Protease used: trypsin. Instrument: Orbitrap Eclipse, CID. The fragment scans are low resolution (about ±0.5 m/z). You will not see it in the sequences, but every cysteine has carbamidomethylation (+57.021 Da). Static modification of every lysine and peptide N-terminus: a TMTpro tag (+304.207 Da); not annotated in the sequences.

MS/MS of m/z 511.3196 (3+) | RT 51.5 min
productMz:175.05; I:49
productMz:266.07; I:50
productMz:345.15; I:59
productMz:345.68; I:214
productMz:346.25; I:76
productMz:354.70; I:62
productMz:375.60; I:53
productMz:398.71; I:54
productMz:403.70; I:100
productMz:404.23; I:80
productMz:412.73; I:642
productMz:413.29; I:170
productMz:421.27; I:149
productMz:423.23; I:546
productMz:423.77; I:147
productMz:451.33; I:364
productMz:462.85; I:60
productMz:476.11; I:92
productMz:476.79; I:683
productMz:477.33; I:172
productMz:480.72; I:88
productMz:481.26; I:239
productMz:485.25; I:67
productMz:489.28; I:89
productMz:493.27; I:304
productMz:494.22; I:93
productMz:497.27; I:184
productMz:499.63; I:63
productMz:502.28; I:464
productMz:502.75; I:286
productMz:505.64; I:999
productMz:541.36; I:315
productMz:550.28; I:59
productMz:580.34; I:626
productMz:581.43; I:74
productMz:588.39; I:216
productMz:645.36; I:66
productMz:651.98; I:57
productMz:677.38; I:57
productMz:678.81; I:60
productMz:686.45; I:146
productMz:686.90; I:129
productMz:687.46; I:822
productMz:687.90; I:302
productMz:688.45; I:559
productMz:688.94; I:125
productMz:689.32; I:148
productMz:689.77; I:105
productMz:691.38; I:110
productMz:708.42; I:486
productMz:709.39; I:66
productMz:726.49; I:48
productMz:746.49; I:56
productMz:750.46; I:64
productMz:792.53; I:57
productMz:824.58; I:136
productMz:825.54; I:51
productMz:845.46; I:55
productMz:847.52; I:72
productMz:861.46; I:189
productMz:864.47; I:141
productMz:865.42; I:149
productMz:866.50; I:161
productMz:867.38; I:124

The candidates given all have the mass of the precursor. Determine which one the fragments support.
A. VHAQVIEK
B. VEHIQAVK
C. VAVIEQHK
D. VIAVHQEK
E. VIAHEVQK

VIAVHQEK, candidate D. The counts of b and y ions that match are 6 for A, 5 for B, 7 for C, 13 for D and 6 for E.

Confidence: 0.99
Ions assigned:
ion	m/z
y1	451.33
y2	580.34
y3	708.42
y3²⁺	354.70
y4	845.46
y4²⁺	423.23
b3	588.39
b4	687.46
b5	824.58
b5²⁺	412.73
b6²⁺	476.79
b7²⁺	541.36
y3-NH3	691.38
a2	489.28
precursor-H2O³⁺	505.64
y2 iso1	581.43
y3 iso1	709.39
b5 iso1	825.54